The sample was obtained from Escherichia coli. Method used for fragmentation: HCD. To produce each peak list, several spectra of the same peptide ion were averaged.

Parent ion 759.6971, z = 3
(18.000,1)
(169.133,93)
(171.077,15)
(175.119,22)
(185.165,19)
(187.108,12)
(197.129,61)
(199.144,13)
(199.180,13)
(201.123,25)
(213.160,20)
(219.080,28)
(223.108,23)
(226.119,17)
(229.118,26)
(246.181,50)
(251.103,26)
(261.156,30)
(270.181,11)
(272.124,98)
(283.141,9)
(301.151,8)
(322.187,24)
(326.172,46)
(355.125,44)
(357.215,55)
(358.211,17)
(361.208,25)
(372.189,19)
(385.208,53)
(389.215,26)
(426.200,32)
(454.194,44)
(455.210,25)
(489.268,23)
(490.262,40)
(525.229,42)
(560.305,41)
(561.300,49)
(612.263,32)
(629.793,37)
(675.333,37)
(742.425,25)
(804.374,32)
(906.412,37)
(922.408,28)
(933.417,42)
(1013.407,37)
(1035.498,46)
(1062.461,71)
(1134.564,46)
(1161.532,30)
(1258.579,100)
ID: EGADVAISYLPVEEEDAQDVK [0.99]
Mods: none
Molecular formula: C98H153N23O39
Theoretical neutral mass: 2276.0696 Da
Matched intensity: 40%
Bonds covered: 11 of 20
Species: Escherichia coli
Stretches of unproven order: E1-Y9, V20-K21
Peak labels:
m/z 246.181: y2
m/z 326.172: PVE internal
m/z 355.125: b4-H2O
m/z 361.208: y3
m/z 454.194: b5-H2O
m/z 455.210: PVEE internal
m/z 489.268: y4
m/z 525.229: b6-H2O
m/z 560.305: y5
m/z 629.793: y11^2
m/z 675.333: y6
m/z 804.374: y7
m/z 906.412: b9
m/z 933.417: y8
m/z 1062.461: y9
m/z 1161.532: y10
m/z 1258.579: y11